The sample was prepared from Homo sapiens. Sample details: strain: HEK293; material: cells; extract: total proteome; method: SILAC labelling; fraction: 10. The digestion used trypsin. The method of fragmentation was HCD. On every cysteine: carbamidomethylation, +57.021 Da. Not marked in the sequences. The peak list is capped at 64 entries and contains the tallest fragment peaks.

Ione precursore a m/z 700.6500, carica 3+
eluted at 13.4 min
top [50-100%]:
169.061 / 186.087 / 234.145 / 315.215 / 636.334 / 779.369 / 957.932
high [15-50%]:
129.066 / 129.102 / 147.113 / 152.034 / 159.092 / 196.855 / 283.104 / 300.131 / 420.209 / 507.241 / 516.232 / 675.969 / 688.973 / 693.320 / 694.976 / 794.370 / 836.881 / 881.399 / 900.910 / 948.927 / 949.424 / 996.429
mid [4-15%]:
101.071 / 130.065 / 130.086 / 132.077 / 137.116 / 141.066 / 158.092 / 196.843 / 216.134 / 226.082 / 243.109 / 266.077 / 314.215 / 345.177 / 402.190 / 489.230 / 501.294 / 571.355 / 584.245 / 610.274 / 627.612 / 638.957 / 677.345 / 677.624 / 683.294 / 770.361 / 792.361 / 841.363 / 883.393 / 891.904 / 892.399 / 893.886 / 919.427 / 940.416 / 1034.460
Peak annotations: y1 at 147.113 | y2 at 234.145 | y4 at 420.209 | y5 at 507.241 | y6 at 693.320 | y7 at 794.370 | y8 at 881.399 | y9 at 996.429 | y14 2+ at 779.369 | y15 2+ at 836.881 | y16 2+ at 900.910 | y17 2+ at 957.932 | y17 3+ at 638.957 | b2 at 186.087 | b3 at 300.131 | b11 2+ at 610.274 | y1-H2O at 129.102 | y1-NH3 at 130.086 | y2-H2O at 216.134 | y3-H2O at 345.177 | y5-H2O at 489.230 | y14-H2O 2+ at 770.361 | y16-H2O 2+ at 891.904 | y16-NH3 2+ at 892.399 | y17-H2O 2+ at 948.927 | y17-NH3 2+ at 949.424 | b2-NH3 at 169.061 | b3-NH3 at 283.104 | a2 at 158.092 | prec-NH3 3+ at 694.976 | int QN at 243.109 | Imm-Q at 101.071 | Imm-W at 159.092
What it could be:
#1 GQNQDYRGGKN[Deamidated]STWSGESK	0.99
Molecular formula: C86H130N28O34 | Calculated mass: 2098.9304 Da | Bond coverage: 12 of 18 | Organism: Homo sapiens | Stretches of unproven order: G1-Q2, Y6-K10, G16-E17